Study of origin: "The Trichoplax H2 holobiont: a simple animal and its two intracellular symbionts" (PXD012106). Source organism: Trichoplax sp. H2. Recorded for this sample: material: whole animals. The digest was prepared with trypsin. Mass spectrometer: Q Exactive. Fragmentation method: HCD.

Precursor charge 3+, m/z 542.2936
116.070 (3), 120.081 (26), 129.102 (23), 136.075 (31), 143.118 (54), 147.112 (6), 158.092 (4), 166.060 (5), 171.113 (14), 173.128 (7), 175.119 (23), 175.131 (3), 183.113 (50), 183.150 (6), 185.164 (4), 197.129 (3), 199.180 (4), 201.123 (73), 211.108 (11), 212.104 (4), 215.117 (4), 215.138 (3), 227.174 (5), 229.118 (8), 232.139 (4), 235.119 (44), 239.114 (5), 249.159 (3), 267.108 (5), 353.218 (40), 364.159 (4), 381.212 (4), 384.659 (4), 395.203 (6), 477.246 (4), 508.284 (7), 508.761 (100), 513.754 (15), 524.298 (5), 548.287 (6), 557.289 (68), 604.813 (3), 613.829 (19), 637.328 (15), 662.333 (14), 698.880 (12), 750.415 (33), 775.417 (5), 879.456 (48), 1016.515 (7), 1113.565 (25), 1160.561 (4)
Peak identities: 136.075: immonium Y; 143.118: GI-CO internal; 158.092: y1-NH3; 171.113: GI internal; 175.119: y1; 199.180: IL-CO internal; 201.123: a2; 211.108: b2-H2O; 215.117: y2-NH3; 227.174: IL internal; 229.118: b2; 232.139: y2; 235.119: PH internal; 239.114: HE-CO internal; 267.108: HE internal; 364.159: PHE internal; 381.212: b4-H2O; 395.203: y3; 477.246: LPHE internal; 508.284: y4; 508.761: y8 2+; 548.287: y9-H2O 2+; 557.289: y9 2+; 613.829: y10 2+; 637.328: y5; 698.880: y12 2+; 750.415: y6; 879.456: y7; 1016.515: y8; 1113.565: y9
Proposed peptides:
- EVGILPHELELYGR: 99%
Share of listed intensity explained: 73%
Bonds covered: 11 of 13
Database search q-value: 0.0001
Protein: C-1-tetrahydrofolate synthase, cytoplasmic (TRIADDRAFT_49681, B3RLI4)
Residues: 295-308
Measured neutral mass: 1623.859 Da